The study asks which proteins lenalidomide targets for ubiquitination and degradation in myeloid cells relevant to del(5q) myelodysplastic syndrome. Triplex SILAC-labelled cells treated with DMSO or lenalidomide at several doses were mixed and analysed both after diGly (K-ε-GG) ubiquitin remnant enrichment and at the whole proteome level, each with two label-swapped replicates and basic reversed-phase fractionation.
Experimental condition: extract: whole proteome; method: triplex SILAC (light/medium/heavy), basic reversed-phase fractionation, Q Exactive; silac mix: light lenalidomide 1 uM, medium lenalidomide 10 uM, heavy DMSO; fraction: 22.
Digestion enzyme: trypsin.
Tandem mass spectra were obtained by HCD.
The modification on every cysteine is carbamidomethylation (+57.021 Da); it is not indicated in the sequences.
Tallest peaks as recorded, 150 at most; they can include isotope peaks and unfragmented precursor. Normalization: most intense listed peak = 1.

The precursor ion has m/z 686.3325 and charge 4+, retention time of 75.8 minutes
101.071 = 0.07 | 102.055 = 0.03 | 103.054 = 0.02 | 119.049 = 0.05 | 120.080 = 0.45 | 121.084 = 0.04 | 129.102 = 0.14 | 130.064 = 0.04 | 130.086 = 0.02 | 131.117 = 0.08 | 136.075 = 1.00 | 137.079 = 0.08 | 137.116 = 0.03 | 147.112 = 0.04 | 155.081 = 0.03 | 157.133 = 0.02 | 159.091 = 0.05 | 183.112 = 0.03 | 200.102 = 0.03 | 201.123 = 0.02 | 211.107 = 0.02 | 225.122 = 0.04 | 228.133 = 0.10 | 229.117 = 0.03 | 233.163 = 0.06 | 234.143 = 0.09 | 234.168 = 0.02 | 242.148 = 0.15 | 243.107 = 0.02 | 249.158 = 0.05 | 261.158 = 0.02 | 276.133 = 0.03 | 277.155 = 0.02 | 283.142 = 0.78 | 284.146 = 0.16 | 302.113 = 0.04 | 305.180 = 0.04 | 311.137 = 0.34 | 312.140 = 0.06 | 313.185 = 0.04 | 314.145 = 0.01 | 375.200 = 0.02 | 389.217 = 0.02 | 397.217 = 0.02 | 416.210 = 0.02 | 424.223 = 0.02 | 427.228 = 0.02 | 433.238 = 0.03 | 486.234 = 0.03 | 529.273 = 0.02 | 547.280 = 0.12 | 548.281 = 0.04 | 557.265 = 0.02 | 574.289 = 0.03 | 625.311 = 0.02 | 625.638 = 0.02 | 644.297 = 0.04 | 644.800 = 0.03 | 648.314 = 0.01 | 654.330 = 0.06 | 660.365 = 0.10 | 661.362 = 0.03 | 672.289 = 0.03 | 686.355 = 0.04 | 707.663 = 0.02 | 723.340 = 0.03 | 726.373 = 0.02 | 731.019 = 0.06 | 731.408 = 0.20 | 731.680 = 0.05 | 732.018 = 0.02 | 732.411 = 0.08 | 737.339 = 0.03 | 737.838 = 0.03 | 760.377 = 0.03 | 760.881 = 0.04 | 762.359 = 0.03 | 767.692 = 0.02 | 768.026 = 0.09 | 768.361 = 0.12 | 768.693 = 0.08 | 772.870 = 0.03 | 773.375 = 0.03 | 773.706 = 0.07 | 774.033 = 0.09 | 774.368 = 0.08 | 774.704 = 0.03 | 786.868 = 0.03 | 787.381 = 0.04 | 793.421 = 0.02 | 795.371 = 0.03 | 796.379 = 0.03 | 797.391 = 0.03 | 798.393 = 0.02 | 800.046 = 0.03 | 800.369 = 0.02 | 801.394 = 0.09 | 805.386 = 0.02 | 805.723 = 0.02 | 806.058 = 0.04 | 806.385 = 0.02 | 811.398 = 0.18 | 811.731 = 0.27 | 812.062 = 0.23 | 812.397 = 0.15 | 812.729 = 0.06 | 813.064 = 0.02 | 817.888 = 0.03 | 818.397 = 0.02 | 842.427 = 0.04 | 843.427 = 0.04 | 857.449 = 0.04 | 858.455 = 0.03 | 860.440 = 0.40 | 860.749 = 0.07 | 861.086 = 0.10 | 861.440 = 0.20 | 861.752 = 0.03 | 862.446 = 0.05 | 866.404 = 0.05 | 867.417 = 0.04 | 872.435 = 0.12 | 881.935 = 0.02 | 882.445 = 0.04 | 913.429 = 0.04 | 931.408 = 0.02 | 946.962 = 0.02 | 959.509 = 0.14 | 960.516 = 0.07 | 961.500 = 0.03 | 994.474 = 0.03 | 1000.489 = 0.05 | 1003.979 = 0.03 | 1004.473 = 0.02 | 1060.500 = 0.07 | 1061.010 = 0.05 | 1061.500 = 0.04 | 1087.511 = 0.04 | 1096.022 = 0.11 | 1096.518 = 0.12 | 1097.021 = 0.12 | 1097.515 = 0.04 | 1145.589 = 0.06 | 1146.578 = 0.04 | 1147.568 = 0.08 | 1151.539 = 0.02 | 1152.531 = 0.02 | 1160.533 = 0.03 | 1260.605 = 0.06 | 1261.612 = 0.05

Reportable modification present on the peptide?
None to report.

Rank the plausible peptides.
YFLQANDQKDMKDWVEALNQASK (prob. 99%)

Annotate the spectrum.
Y immonium (136.075), a(2) (283.142), F immonium (120.080), y(8) (860.440), b(2) (311.137), y(21)+++ 13C (811.731), y(21)+++ 13C2 (812.062), y(8) 13C (861.440), y(21)+++ (811.398), a(2) 13C (284.146), y(21)+++ 13C3 (812.397), LQ internal (242.148), y(9) (959.509), y(1)-H2O (129.102), y(5) (547.280), y(19)++ 13C (1096.518), y(19)++ 13C2 (1097.021), y(19)++ (1096.022), LN internal (228.133), y(6) (660.365), y(20)+++ 13C (774.033), y(2) (234.143), y(20)+++ 13C2 (774.368), Y immonium 13C (137.079), y(20)+++ (773.706), y(18)++ (1060.500), y(9) 13C (960.516), Q immonium (101.071), FL-CO internal (233.163), y(10) (1145.589), y(11) (1260.605), y(19)+++ (731.019), b(2) 13C (312.140), y(11) 13C (1261.612), W immonium (159.091), y(18)++ 13C (1061.010), y(8) 13C2 (862.446), y(19)-NH3++ (1087.511), y(3) (305.180), DW internal (302.113), y(13)++ 13C (760.881), y(8)-H2O (842.427), y(1) (147.112), F immonium 13C (121.084), y(19)++ 13C3 (1097.515), LQA internal (313.185), y(5) 13C (548.281), QA internal (200.102), y(13)++ (760.377), y(6) 13C (661.362), y(20)+++ 13C3 (774.704), y(14)++ (817.888), WVEA internal (486.234), VE internal (229.117), y(4) (433.238), y(17)-H2O++ (994.474), E immonium (102.055), FL internal (261.158), b(3) (424.223), VE-CO internal (201.123), y(5)-H2O (529.273), y(14)++ 13C (818.397), LQAN internal (427.228), FLQ internal (389.217), NQ internal (243.107), VE-H2O internal (211.107), y(20)-NH3++ (1151.539), y(4)-NH3 (416.210), y(1)-NH3 (130.086), y(15)++ (881.935), FL-CO internal 13C (234.168), QAN internal (314.145)